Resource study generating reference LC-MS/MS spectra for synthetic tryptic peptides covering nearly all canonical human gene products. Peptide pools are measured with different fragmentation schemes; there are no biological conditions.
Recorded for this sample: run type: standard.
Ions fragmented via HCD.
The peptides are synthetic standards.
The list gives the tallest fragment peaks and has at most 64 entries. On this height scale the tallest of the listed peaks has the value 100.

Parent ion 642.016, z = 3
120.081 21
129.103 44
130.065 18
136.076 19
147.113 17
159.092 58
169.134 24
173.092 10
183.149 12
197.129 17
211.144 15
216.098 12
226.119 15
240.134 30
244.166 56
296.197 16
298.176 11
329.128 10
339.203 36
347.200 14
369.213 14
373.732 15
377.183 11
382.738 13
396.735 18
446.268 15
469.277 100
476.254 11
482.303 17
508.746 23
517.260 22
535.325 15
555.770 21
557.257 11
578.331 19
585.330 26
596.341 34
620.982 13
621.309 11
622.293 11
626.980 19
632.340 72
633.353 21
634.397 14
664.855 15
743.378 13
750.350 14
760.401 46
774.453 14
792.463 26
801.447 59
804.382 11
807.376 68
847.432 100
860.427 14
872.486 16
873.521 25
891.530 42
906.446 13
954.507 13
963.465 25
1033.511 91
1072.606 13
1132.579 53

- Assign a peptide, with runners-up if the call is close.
  EKPLQPVVWSQYPQPK
Chance of being right: 0.99
Runners-up: nothing close

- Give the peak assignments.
    847.432 y_7
  469.277 y_4
  1033.511 y_8
  632.340 y_5
  159.092 immonium W
  244.166 y_2
  1132.579 y_9
  760.401 y_6
  129.103 y_1-H2O
  891.530 b_8
  339.203 internal PLQ
  596.341 b_5
  240.134 b_2-H2O
  792.463 b_7
  873.521 b_8-H2O
  169.134 internal PV-CO
  508.746 y_8-NH3++
  517.260 y_8++
  578.331 b_5-H2O
  136.076 immonium Y
  396.735 b_7++
  147.113 y_1
  197.129 internal PV
  296.197 internal PVV
  535.325 internal PLQPV
  446.268 b_8++
  664.855 y_11++
  211.144 internal PL
  226.119 internal QP
  774.453 b_7-H2O
  347.200 b_6++
  634.397 internal PLQPVV
  743.378 y_6-NH3
  183.149 internal PL-CO
  216.098 internal SQ

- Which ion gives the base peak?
  m/z 847.432 is identified as y_7, representing the last 7 residues (SQYPQPK), charge 1+.